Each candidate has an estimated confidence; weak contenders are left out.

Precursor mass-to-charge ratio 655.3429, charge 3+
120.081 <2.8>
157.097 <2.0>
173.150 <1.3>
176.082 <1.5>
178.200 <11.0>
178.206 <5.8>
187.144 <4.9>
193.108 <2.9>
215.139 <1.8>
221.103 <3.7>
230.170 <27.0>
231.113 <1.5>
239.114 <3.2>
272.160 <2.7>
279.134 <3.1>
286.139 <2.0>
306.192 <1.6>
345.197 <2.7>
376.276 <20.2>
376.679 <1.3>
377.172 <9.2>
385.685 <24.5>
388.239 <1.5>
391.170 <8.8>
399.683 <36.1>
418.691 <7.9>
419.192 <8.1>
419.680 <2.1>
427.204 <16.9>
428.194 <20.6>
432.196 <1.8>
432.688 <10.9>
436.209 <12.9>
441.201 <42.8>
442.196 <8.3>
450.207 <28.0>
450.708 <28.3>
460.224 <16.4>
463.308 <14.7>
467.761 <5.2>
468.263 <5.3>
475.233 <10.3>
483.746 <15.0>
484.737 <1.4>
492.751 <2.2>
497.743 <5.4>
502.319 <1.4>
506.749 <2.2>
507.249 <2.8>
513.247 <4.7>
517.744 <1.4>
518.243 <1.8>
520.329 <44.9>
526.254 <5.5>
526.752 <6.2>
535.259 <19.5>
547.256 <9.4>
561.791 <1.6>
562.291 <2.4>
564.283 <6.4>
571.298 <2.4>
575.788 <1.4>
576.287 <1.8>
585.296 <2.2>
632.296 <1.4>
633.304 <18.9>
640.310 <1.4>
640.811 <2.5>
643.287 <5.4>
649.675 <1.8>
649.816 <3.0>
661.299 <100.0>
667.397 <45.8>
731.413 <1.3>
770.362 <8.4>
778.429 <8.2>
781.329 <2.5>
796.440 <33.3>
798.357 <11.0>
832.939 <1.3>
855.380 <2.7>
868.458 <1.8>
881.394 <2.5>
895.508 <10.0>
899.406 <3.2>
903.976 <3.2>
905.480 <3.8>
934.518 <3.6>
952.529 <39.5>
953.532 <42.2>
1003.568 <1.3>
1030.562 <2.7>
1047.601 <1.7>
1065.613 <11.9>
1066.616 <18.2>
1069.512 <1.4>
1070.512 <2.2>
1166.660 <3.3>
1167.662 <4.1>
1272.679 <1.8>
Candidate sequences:
1. (tmt)-DDSNHTIGVEFGSK(tmt) (0.99)
Modifications: a TMT 6/10/11-plex tag on the N-terminus and a TMT 6/10/11-plex tag on K14 | Molecular formula: C79[13C]8H136N20[15N]2O29 | Calculated monoisotopic mass: 1963.0053 Da | Precursor mass error: +0.8 ppm | Intensity explained: 74% | Backbone bonds with an ion: 13 of 13 | From protein: Ras-related protein Rab-4A (Rab4a, P56371) | Protein positions: 40-53 | Species: Mus musculus
Fragment assignments:
y1: 376.276
y2: 463.308
y3: 520.329
y4: 667.397
y5: 796.440
y6: 895.508
y7: 952.529
y8: 1065.613
y9: 1166.660
b1: 345.197
b2: 460.224
b3: 547.256
b4: 661.299
b5: 798.357
b5++: 399.683
b6: 899.406
b6++: 450.207
b7++: 506.749
b8: 1069.512
b8++: 535.259
y3-H2O: 502.319
y5-H2O: 778.429
y7-H2O: 934.518
y7-H2O++: 467.761
y8-H2O: 1047.601
b4-H2O: 643.287
b5-NH3: 781.329
b5-NH3++: 391.170
b6-H2O: 881.394
b6-H2O++: 441.201
b7-H2O++: 497.743
b8-H2O++: 526.254
b8-NH3++: 526.752
b9-H2O++: 575.788
b10-H2O++: 640.310
a4: 633.304
a5: 770.362
internal-GV: 157.097
internal-TI-CO: 187.144
internal-TI: 215.139
internal-HT-H2O: 221.103
internal-HT: 239.114
internal-TIG: 272.160
internal-GVE: 286.139
immonium F: 120.081
cleaved tag: 230.170
b6++ 13C: 450.708
y7-H2O++ 13C: 468.263
b7++ 13C: 507.249
b9-H2O++ 13C: 576.287
y7 13C: 953.532
y9 13C: 1167.662

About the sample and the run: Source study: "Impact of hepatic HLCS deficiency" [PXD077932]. Species of origin: Mus musculus. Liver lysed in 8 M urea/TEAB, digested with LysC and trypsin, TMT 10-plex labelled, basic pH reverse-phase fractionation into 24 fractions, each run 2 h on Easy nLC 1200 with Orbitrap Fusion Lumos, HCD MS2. Conditions of this sample: run type: fraction series; material: liver; genotype: Hlcs floxed; time: 24 h fasted; tmt mix: eGFP-injected control and iCre-injected Hlcs liver knockout; fraction: 16. The enzyme used for digestion was trypsin. The instrument was Orbitrap Fusion Lumos, and the fragmentation method was HCD.